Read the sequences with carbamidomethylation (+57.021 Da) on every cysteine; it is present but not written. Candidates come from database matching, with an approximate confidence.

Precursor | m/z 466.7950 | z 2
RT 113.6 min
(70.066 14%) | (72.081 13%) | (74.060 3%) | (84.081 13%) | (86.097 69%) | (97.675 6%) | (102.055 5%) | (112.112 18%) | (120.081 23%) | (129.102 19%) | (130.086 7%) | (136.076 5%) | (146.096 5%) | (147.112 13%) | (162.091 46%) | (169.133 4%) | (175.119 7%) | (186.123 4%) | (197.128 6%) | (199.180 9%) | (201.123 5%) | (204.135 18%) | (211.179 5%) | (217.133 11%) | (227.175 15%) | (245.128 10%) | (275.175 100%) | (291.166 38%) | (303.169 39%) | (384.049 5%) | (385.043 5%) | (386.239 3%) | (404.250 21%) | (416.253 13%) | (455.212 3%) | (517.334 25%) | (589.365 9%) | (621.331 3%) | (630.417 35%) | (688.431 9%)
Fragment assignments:
  84.081 K-NH3 immonium
  86.097 L/I immonium
  112.112 a(1)
  129.102 y(1)-H2O
  130.086 y(1)-NH3
  136.076 Y immonium
  147.112 y(1)
  186.123 y(2)-H2O
  199.180 internal IL-CO
  201.123 internal LS
  204.135 y(2)
  227.175 internal IL
  275.175 a(2)
  291.166 y(3)
  303.169 b(2)
  386.239 y(4)-H2O
  404.250 y(4)
  416.253 b(3)
  517.334 y(5)
  630.417 y(6)
Candidate peptides:
#1 [Delta:H(2)C(2)]-LYILLSGK	0.90
Calculated mass: 931.5743 Da
Error: +1.3 ppm
Matched intensity: 71%
Bond coverage: 6 of 7
Measured neutral mass: 931.575 Da

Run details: Enzyme used for proteolysis: trypsin. Spectra were acquired by HCD fragmentation; the instrument was Q Exactive Plus.